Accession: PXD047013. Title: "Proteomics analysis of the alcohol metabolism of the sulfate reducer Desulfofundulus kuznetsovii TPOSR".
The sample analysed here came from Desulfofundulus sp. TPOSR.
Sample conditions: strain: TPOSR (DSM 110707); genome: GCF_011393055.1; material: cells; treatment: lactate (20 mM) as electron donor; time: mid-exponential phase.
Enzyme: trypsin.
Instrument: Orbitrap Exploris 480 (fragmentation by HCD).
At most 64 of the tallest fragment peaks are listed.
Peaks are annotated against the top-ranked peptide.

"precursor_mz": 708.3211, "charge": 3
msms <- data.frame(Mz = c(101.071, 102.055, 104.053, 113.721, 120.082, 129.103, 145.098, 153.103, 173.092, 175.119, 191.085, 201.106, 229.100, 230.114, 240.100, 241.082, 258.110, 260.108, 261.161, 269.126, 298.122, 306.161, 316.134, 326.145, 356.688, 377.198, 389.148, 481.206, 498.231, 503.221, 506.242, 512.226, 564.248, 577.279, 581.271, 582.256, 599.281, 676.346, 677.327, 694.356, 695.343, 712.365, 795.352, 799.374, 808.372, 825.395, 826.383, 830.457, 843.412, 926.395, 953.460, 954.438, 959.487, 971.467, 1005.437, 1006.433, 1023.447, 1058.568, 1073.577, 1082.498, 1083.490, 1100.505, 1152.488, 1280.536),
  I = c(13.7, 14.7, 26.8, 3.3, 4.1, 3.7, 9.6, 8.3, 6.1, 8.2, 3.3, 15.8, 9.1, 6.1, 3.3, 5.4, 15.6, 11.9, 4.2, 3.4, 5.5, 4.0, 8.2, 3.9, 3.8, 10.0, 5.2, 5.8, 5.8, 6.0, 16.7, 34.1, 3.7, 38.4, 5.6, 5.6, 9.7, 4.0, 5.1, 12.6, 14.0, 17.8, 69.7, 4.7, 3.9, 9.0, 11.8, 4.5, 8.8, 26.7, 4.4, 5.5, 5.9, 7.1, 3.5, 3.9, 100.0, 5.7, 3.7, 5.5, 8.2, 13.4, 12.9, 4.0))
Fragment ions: 101.071 immonium Q, 102.055 immonium E, 104.053 immonium M, 145.098 a2, 173.092 b2, 175.119 y1, 201.106 int. PM-28, 229.100 int. PM, 230.114 b3, 240.100 int. QE-18, 258.110 int. QE, 260.108 int. MQ, 269.126 int. PGN, 298.122 int. PMS-18, 306.161 y2, 316.134 int. PMS, 326.145 int. GPGN, 377.198 y3, 389.148 int. MQE, 481.206 b6-17, 498.231 b6, 503.221 y9-18^2+, 506.242 y4, 512.226 y9^2+, 577.279 y5, 581.271 b7-18, 582.256 b7-17, 599.281 b7, 694.356 b8-18, 695.343 b8-17, 712.365 b8, 795.352 y7, 825.395 b9-18, 826.383 b9-17, 843.412 b9, 926.395 y8, 953.460 b10-18, 954.438 b10-17, 971.467 b10, 1005.437 y9-18, 1006.433 y9-18 M+1, 1023.447 y9, 1082.498 b11-18, 1083.490 b11-17, 1100.505 b11, 1152.488 y10
Peptide: TAGPGNTLMQEPMSMAEAMR
Match probability: 99%
Modified residues: none
Chemical formula: C85H143N25O30S4
Monoisotopic mass: 2121.9316 Da
Precursor mass error: +4.7 ppm
Intensity explained: 89%
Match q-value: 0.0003
Precursor neutral mass: 2121.941 Da
Stretches of unproven order: T1-A2, P4-N6, S14-M15